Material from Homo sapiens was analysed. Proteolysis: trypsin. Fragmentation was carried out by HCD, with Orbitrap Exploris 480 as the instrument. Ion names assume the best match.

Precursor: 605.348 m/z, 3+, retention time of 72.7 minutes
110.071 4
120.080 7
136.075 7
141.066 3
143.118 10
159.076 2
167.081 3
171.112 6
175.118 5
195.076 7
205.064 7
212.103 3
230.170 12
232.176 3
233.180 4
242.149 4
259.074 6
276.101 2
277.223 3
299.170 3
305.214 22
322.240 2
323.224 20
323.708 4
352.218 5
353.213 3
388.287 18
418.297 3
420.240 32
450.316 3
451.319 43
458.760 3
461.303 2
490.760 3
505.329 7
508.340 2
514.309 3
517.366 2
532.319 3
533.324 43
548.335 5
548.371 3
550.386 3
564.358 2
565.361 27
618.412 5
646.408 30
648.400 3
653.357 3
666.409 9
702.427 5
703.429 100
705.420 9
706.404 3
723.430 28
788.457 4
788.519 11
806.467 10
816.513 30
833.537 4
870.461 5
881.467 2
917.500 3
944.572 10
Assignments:
y1 +K[TMTpro] 451.319
y2 +N 565.361
y3 +T 666.409
y4 +G 723.430
y5 +M[Oxidation] 870.461
b1 +[TMTpro]-N[Deamidated] 420.240
b2 +I 533.324
b3 +I 646.408
b4 +G 703.429
b5 +L 816.513
b6 +Q 944.572
y2-NH3 548.335
y3-H2O 648.400
y4-H2O 705.420
y4-NH3 706.404
y4-H2O^2 353.213
y5-CH4SO 806.467
y6-H2O^2 490.760
a2 505.329
a3 618.412
a5 788.519
internal-GT-H2O 141.066
internal-IG-CO 143.118
internal-GT 159.076
internal-IG 171.112
internal-M[Oxidation]G 205.064
internal-LQ 242.149
internal-QM[Oxidation] 276.101
internal-GLQ 299.170
whole tag 305.214
Putative peptide: [TMTpro]-N[Deamidated]IIGLQM[Oxidation]GTNK[TMTpro]
ID confidence: firm
Modified residues: a TMTpro tag on the N-terminus, deamidation on N1, oxidation on M7 and a TMTpro tag on K11 | Chemical formula: C66[13C]14H138N16[15N]4O24S | Calculated monoisotopic mass: 1813.0265 Da | Bond coverage: 10 of 10 | Protein: Calponin-1 (CNN1, P51911) | Measured neutral mass: 1813.022 Da